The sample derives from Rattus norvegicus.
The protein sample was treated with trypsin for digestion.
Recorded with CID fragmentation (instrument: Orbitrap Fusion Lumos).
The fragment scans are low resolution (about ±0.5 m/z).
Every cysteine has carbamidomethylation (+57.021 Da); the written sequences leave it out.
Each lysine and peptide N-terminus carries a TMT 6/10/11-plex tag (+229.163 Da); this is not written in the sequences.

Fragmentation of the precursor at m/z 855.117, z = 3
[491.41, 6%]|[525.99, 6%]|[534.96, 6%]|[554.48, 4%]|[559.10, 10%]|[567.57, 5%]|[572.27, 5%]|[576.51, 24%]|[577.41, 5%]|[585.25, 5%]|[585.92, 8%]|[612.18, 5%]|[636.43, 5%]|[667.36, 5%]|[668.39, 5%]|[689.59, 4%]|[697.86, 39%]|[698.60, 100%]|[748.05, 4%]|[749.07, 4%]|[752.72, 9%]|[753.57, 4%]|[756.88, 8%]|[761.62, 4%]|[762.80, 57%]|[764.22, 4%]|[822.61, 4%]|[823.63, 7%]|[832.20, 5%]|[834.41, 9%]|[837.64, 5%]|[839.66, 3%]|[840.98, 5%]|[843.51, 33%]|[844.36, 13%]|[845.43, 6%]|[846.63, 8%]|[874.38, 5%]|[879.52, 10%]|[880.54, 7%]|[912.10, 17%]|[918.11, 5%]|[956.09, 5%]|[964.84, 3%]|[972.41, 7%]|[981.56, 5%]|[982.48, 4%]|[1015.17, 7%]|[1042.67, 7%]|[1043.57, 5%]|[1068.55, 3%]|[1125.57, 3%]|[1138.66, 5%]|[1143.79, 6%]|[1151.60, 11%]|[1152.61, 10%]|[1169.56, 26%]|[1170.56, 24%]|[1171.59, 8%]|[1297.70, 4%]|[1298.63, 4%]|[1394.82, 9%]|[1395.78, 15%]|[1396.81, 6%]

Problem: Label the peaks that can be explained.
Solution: 576.51 [b9-H2O++]; 636.43 [y3]; 697.86 [y11++]; 752.72 [b13-H2O++]; 761.62 [b13++]; 762.80 [b18+++]; 822.61 [y5]; 834.41 [b14-H2O++ or b14-NH3++]; 879.52 [y6]; 880.54 [y6 iso1]; 918.11 [y15++]; 981.56 [b7]; 982.48 [b7 iso1]; 1042.67 [y7]; 1043.57 [y7 iso1]; 1068.55 [b8]; 1151.60 [b9-H2O]; 1152.61 [b9-H2O iso1]; 1169.56 [b9]; 1170.56 [b9 iso1]; 1297.70 [y10]; 1394.82 [y11]

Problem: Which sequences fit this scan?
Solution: LSLEGDHSTPPSAYGSVKPY - 99%